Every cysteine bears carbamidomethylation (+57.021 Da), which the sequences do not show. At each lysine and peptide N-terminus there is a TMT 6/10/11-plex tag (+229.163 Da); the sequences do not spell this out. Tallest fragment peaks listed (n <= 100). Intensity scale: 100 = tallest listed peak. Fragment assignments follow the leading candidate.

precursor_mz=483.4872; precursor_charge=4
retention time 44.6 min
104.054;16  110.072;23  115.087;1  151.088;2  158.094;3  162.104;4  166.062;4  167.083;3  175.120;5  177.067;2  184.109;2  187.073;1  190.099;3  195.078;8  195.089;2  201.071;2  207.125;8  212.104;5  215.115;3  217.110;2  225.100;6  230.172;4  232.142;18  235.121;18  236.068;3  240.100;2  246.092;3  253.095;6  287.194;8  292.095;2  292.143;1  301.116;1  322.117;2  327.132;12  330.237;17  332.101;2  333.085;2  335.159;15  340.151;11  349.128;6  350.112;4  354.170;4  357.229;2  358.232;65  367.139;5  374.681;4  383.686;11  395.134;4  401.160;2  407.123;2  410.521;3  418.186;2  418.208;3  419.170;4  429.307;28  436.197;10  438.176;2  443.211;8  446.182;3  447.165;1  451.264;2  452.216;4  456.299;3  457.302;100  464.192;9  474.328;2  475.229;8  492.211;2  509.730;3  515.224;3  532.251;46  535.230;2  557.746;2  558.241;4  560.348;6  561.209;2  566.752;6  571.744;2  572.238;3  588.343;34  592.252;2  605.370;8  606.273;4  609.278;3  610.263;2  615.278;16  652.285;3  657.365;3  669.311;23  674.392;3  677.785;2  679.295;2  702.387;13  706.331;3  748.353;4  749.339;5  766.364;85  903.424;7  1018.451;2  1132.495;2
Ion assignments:
| m/z | ion |
|---|---|
| 104.05 | immonium M |
| 110.07 | immonium H |
| 158.09 | y1-NH3 |
| 175.12 | y1 |
| 184.11 | int NP-CO |
| 187.07 | int GE |
| 195.09 | int HG |
| 207.13 | int HP-CO |
| 212.10 | int NP |
| 215.12 | y2-NH3 |
| 225.10 | int DH-CO |
| 230.17 | intact tag |
| 232.14 | y2 |
| 235.12 | int HP |
| 246.09 | int MN |
| 253.10 | int DH |
| 287.19 | b1 |
| 292.14 | int PHG |
| 301.12 | int GGGE |
| 327.13 | int PND |
| 330.24 | a2 |
| 335.16 | y7 2+ |
| 340.15 | y10 3+ |
| 358.23 | b2 |
| 367.14 | int NDH |
| 374.68 | y8-H2O 2+ |
| 383.69 | y8 2+ |
| 410.52 | y12 3+ |
| 418.21 | y4 |
| 429.31 | a3 |
| 443.21 | y9-H2O 2+ |
| 452.22 | y9 2+ |
| 457.30 | b3 |
| 464.19 | int PNDH |
| 475.23 | y5 |
| 492.21 | y14 3+ |
| 509.73 | y10 2+ |
| 515.22 | y6-NH3 |
| 532.25 | y6 |
| 535.23 | int PHGGGE |
| 557.75 | y11-H2O 2+ |
| 558.24 | y11-NH3 2+ |
| 560.35 | a4 |
| 566.75 | y11 2+ |
| 588.34 | b4 |
| 606.27 | y12-H2O 2+ |
| 615.28 | y12 2+ |
| 652.29 | y7-NH3 |
| 669.31 | y7 |
| 674.39 | a5 |
| 702.39 | b5 |
| 748.35 | y8-H2O |
| 749.34 | y8-NH3 |
| 766.36 | y8 |
| 903.42 | y9 |
| 1018.45 | y10 |
| 1132.50 | y11 |
Sequence: GAVMNPNDHPHGGGEGR [firm]
Error: +6.7 ppm; Matched intensity: 85%; Backbone bonds with an ion: 15 of 16

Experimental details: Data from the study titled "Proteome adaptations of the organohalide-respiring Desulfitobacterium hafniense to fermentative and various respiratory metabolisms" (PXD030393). The sample derives from Desulfitobacterium hafniense DCB-2. Experimental condition: strain: DCB-2; material: cells; extract: OFF-Gel peptide fraction; fraction: 07. The proteins were cleaved with trypsin. Instrument used: Orbitrap Fusion Lumos. Fragmentation used: HCD.